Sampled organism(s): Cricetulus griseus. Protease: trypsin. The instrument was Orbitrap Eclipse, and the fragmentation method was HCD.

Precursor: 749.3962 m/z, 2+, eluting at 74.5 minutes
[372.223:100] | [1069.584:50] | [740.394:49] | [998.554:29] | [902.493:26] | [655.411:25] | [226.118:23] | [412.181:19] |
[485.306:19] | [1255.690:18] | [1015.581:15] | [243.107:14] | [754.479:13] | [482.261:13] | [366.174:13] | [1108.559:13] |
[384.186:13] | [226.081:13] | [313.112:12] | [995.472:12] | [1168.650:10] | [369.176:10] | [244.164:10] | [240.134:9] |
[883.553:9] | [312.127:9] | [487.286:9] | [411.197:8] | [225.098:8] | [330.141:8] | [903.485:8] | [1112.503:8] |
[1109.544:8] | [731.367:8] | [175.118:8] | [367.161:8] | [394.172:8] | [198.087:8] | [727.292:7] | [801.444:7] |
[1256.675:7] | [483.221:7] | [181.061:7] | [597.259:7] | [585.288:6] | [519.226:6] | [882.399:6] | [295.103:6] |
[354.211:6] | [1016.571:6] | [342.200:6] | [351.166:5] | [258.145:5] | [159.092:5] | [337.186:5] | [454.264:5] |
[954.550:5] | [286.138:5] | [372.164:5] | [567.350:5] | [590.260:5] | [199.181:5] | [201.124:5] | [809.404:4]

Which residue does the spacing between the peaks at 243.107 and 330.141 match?
Here the gap is 87.034, a match for serine (S) with its residue mass of 87.032.

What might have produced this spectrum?
QNSVADEVGLLPQK (0.99)

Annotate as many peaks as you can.
b2-18 = 225.10, b2-17 = 226.08, int(PQ) = 226.12, b2 = 243.11, y2-17 = 258.15, int(VAD) = 286.14, b3-18 = 312.13, b3-17 = 313.11, b3 = 330.14, y3-18 = 354.21, y3 = 372.22, b4-18 = 411.20, b4-17 = 412.18, b5-17 = 483.22, y4 = 485.31, b6-18 = 597.26, y6 = 655.41, b7-17 = 727.29, precursor-18(2+) = 740.39, y7 = 754.48, b9-18 = 882.40, b10-18 = 995.47, y9 = 998.55, y10 = 1069.58, b11-18 = 1108.56, b11-17 = 1109.54, y11 = 1168.65, y12 = 1255.69

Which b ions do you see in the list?
b2 and b3.

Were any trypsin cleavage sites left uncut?
No.

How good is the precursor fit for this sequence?
The calculated m/z is 749.3990, so the error is -3.8 ppm.

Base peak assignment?
Peak m/z 372.223 -> y3: the last 3 residues (PQK), charge 1+.